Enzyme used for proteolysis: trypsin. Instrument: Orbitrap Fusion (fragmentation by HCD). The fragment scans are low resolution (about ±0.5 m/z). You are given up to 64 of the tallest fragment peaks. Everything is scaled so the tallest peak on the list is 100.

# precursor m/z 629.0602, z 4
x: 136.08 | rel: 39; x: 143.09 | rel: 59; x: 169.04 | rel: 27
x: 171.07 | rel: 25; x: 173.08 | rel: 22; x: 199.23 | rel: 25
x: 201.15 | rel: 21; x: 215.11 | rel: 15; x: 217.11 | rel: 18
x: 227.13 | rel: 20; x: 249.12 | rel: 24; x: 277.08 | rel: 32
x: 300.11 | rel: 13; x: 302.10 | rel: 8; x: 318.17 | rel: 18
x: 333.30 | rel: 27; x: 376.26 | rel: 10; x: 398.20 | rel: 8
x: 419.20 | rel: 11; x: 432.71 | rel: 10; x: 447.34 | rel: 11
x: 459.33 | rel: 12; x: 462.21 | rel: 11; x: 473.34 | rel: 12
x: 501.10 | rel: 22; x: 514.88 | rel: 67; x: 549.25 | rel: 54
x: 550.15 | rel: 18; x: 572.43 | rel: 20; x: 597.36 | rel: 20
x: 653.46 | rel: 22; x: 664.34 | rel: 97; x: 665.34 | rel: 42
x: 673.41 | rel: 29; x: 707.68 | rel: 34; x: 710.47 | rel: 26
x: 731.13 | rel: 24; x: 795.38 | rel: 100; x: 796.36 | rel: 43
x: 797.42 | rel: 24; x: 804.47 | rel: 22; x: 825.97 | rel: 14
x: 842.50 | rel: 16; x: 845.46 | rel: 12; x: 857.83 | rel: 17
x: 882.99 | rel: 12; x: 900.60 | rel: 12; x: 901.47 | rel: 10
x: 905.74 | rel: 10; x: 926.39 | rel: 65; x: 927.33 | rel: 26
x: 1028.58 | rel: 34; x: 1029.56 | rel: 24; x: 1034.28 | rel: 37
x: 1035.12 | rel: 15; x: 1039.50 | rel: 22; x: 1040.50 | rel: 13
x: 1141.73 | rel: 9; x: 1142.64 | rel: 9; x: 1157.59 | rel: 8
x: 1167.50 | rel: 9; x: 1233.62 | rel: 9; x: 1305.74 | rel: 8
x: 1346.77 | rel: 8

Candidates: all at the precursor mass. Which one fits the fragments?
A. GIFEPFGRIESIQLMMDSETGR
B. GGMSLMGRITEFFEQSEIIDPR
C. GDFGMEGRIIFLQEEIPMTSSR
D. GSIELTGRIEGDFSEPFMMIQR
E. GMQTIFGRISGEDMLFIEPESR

Option A. b and y ions matched in the spectrum: 18 for A, 4 for B, 2 for C, 3 for D and 0 for E.

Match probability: 0.99
Interpreted peaks:
143.09	a_2
171.07	b_2
215.11	y_2-NH3
300.11	b_3-H2O
318.17	b_3
333.30	y_3
398.20	y_7^2+
447.34	b_4
462.21	y_4
549.25	y_5
550.15	y_5 M+1
664.34	y_6
665.34	y_6 M+1
673.41	b_6-H2O
795.38	y_7
796.36	y_7 M+1
926.39	y_8
927.33	y_8 M+1
1034.28	y_18^2+
1039.50	y_9
1040.50	y_9 M+1
1141.73	b_20^2+
1167.50	y_10
1233.62	b_11
1346.77	b_12